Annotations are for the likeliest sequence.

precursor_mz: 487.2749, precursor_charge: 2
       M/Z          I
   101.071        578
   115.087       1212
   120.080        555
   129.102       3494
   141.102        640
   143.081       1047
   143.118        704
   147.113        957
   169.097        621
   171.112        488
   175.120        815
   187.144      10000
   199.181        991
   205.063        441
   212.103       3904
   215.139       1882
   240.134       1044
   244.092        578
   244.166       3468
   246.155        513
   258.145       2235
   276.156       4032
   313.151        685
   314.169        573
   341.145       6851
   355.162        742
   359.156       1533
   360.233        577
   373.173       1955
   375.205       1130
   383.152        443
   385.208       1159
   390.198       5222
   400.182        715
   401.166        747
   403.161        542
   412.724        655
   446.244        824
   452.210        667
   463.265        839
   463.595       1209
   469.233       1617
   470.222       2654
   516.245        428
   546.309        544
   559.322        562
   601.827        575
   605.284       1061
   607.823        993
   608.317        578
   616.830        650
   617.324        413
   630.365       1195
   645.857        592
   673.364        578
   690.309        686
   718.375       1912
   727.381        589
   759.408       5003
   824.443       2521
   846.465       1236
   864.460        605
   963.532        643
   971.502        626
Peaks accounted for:
ion	m/z
y1 +K	147.113
y2 +P	244.166
y3 +M	375.205
y4 +A	446.244
y5 +I	559.322
y6 +A	630.365
y7 +E	759.408
b2 +TI	215.139
y1-H2O	129.102
a2	187.144
int IEA	314.169
int EAIA	385.208
Interpretation: TIEAIAMPK - very high
Mods: none
Theoretical neutral mass: 972.5314 Da
Precursor error: +3.9 ppm
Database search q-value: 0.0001
Stretches of unproven order: T1-I2

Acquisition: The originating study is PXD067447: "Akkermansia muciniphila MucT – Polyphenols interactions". Sample: Akkermansia muciniphila ATCC BAA-835. The sample: strain: MucT (ATCC BAA-835); material: cells; medium: basal medium; treatment: vehicle control; time: 12 h. The proteins had been digested by trypsin. Acquired on Orbitrap Exploris 480 with HCD.